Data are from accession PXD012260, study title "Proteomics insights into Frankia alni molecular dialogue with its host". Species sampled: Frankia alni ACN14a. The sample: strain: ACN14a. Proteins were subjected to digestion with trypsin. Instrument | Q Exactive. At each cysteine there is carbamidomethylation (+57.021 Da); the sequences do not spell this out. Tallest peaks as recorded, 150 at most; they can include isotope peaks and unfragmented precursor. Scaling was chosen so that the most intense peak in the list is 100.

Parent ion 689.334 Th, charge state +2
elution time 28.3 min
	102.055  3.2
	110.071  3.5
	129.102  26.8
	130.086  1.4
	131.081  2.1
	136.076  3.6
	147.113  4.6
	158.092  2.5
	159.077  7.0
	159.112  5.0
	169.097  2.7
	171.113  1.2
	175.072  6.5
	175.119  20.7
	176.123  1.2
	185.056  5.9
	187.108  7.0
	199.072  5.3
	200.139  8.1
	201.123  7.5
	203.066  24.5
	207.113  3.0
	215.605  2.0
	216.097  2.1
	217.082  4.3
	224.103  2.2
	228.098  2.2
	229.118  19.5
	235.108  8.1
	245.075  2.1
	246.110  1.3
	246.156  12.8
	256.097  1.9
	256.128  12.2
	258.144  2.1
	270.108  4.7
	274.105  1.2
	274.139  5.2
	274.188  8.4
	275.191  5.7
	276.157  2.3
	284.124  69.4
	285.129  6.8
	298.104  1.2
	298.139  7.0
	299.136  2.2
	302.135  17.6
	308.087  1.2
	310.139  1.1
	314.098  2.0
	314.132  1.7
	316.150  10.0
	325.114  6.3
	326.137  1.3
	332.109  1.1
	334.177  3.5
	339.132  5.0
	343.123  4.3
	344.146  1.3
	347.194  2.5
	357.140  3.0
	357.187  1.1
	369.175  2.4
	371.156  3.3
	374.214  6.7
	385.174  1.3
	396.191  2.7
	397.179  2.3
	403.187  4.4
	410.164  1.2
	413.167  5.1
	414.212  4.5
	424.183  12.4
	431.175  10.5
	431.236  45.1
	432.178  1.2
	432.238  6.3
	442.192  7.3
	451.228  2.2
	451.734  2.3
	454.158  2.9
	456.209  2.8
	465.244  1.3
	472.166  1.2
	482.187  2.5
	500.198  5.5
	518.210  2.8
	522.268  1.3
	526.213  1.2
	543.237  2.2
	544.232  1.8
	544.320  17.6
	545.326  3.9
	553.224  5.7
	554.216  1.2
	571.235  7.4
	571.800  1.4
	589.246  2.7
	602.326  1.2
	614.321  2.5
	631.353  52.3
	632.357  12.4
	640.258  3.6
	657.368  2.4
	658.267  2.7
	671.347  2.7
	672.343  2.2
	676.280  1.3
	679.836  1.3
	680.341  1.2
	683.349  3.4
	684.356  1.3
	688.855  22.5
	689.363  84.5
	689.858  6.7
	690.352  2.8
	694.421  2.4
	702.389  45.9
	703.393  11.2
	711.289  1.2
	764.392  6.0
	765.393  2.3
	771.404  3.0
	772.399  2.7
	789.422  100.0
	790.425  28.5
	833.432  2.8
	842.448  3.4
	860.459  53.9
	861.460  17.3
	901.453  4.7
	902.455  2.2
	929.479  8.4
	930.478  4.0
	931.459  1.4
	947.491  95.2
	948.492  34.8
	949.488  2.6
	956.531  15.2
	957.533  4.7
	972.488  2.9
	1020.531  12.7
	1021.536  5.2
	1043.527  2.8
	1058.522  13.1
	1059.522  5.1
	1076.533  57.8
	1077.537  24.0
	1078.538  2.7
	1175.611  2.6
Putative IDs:
  DSVESASASIGQAR [very strong, 99%]
Chemical formula: C54H92N18O24
Calculated mass: 1376.6532 Da
Bonds covered: 12 of 13
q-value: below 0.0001
Protein: Penicillin-binding protein transpeptidase domain-containing protein (FRAAL5852, Q0RDI5)
Protein's organism: Frankia alni
Neutral mass: 1376.653 Da
Residues the ladder does not order: D1-S2
Assignments: 789.42 [y8], 947.49 [y10], 284.12 [b3-H2O], 1076.53 [y11], 860.46 [y9], 631.35 [y6], 702.39 [y7], 431.24 [y4], 948.49 [y10 M+1], 790.43 [y8 M+1], 203.07 [b2], 1077.54 [y11 M+1], 175.12 [y1], 229.12 [internal VE], 544.32 [y5], 302.14 [b3], 861.46 [y9 M+1], 1058.52 [y11-H2O], 246.16 [y2], 632.36 [y6 M+1], 703.39 [y7 M+1], 431.18 [b4], 316.15 [internal SVE], 929.48 [y10-H2O], 201.12 [internal SI], 571.24 [b6-H2O], 159.08 [internal SA], 187.11 [internal SV], 298.14 [internal SVE-H2O], 285.13 [b3-H2O M+1], 374.21 [y3], 175.07 [a2], 432.24 [y4 M+1], 185.06 [b2-H2O], 500.20 [b5-H2O], 199.07 [internal ES-H2O], 274.14 [a3], 1059.52 [y11-H2O M+1], 413.17 [b4-H2O], 159.11 [internal SV-CO], 414.21 [y4-NH3], 217.08 [internal ES], 930.48 [y10-H2O M+1], 545.33 [y5 M+1], 842.45 [y9-H2O], 102.06 [imm. E], 771.40 [y8-H2O], 518.21 [b5], 589.25 [b6], 1078.54 [y11 M+2], 658.27 [b7-H2O], 169.10 [internal SV-H2O], 949.49 [y10 M+2], 1175.61 [y12], 614.32 [y6-NH3], 158.09 [y1-NH3], 228.10 [internal SAS-H2O], 131.08 [internal SA-CO], 258.14 [internal SIG], 246.11 [internal SAS], 465.24 [y10-H2O^2], 676.28 [b7], 432.18 [b4 M+1], 176.12 [y1 M+1], 171.11 [internal IG], 357.19 [y3-NH3]